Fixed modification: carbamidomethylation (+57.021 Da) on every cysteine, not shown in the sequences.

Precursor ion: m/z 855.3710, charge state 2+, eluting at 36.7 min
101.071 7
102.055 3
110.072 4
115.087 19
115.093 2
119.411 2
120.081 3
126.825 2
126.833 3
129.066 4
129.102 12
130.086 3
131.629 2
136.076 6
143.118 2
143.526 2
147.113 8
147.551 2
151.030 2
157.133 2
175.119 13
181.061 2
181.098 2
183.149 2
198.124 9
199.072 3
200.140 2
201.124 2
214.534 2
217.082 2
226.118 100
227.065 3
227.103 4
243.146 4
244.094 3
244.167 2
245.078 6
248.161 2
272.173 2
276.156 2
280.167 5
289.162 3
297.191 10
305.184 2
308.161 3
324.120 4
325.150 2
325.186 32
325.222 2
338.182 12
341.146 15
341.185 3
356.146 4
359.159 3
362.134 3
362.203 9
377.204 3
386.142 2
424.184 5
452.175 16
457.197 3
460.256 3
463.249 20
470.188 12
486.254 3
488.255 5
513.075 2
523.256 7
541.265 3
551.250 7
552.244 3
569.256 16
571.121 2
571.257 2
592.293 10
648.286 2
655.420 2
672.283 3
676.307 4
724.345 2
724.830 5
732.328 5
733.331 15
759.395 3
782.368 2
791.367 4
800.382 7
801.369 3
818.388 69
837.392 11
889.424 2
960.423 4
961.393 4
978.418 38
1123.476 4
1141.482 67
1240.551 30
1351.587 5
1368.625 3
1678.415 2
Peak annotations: 226.118 is int. PQ | 818.388 is y8 | 1141.482 is y10 | 978.418 is y9 | 325.186 is int. PQV | 1240.551 is y11 | 463.249 is y5 | 452.175 is b4-H2O | 569.256 is b5 | 733.331 is y13²⁺ | 341.146 is int. DPQ | 470.188 is b4 | 129.102 is y1-H2O | 592.293 is y6 | 198.124 is int. PQ-CO | 362.203 is y4 | 147.113 is y1 | 551.250 is b5-H2O | 101.071 is immonium Q | 800.382 is y8-H2O | 136.076 is immonium Y | 245.078 is b2 | 1351.587 is y12-NH3 | 961.393 is y9-NH3 | 1123.476 is y10-H2O | 324.120 is b3-H2O | 356.146 is int. PEE | 227.103 is int. PE | 102.055 is a1 | 541.265 is a5 | 227.065 is b2-H2O | 130.086 is y1-NH3 | 801.369 is y8-NH3 | 248.161 is y2 | 217.082 is a2 | 305.184 is y3
Rank 1: EDPQVYCPEETGGTK, probability 99%
Mods: only the fixed ones | Cleavages seen: 11 of 14 | Observed mass: 1708.727 Da | Stretches of unproven order: E1-D2, P3-Q4, P8-E9

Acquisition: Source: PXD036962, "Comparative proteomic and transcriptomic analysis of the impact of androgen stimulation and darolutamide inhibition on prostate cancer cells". The sample was obtained from Homo sapiens. Sample conditions: strain: VCaP; material: prostate cancer cell line. Cleaved with trypsin. For these measurements the instrument was Q Exactive Plus and fragmentation was done by HCD.